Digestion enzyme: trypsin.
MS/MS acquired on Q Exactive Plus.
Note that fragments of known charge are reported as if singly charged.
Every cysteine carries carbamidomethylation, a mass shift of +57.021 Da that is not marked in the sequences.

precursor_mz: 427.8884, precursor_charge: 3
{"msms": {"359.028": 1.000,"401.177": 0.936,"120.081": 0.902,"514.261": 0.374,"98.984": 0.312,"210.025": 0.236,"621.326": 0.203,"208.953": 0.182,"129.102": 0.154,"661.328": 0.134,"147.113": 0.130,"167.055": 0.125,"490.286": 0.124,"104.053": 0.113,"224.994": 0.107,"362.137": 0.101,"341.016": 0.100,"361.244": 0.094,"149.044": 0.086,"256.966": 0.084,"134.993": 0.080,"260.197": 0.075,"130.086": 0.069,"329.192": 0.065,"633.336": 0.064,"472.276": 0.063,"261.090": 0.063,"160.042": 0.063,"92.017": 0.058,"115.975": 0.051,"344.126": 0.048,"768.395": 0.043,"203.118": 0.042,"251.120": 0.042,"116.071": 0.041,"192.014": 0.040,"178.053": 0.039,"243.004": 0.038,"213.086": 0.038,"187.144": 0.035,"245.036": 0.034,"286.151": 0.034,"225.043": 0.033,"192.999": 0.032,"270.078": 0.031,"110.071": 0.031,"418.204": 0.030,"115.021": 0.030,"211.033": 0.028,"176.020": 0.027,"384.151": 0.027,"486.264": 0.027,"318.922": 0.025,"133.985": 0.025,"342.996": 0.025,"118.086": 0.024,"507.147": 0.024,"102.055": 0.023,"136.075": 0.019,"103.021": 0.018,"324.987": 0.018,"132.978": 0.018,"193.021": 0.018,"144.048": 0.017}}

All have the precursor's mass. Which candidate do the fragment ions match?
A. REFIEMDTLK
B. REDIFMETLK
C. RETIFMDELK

The answer is REDIFMETLK, option B.

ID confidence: secure
Peak labels:
* 102.055 = immonium E
* 104.053 = immonium M
* 120.081 = immonium F
* 129.102 = y1-H2O
* 130.086 = y1-NH3
* 147.113 = y1
* 260.197 = y2
* 261.090 = int. ME
* 286.151 = b2
* 344.126 = int. MET-H2O
* 361.244 = y3
* 362.137 = int. MET
* 384.151 = b3-NH3
* 401.177 = b3
* 472.276 = y4-H2O
* 486.264 = a4
* 490.286 = y4
* 514.261 = b4
* 621.326 = y5
* 633.336 = a5
* 661.328 = b5
* 768.395 = y6